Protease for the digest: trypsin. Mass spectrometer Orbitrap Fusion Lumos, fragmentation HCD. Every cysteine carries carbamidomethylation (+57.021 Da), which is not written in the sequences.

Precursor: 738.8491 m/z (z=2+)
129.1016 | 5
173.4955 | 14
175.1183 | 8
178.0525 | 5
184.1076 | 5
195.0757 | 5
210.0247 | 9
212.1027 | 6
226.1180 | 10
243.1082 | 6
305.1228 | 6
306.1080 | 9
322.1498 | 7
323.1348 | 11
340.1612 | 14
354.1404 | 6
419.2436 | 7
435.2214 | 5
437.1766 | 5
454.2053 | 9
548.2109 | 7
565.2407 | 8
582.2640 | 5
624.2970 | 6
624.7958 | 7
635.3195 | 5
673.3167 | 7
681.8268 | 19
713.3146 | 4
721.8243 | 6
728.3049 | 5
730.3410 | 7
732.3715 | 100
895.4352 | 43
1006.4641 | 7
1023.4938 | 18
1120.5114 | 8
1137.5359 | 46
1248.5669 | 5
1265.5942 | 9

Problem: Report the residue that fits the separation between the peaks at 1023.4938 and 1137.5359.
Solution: Observed difference: 114.0421. Matching residue: asparagine (N). Residue mass: 114.0429.

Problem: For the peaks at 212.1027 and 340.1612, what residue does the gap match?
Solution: The distance between the peaks is 128.0585, which fits the residue mass of glutamine (Q), 128.0586.

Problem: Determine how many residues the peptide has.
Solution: It has 12 residues.

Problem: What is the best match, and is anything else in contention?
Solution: NPQNQYPSELMR (firm)

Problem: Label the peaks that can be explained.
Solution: {"175.1183": "y1", "419.2436": "y3", "635.3195": "y5", "732.3715": "y6", "895.4352": "y7", "1023.4938": "y8", "1137.5359": "y9", "1265.5942": "y10", "681.8268": "y11(2+)", "212.1027": "b2", "340.1612": "b3", "454.2053": "b4", "582.2640": "b5", "1006.4641": "y8-17", "1120.5114": "y9-17", "1248.5669": "y10-17", "624.2970": "y10-18(2+)", "673.3167": "y11-17(2+)", "195.0757": "b2-17", "322.1498": "b3-18", "323.1348": "b3-17", "437.1766": "b4-17", "565.2407": "b5-17", "728.3049": "b6-17", "184.1076": "a2", "730.3410": "precursor-17(2+)", "226.1180": "internal PQ", "243.1082": "internal QN", "624.7958": "y10-18(2+)+i"}

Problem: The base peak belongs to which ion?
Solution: The peak at m/z 732.3715 is assigned to y6, which represents the last 6 residues (PSELMR), charge 1+.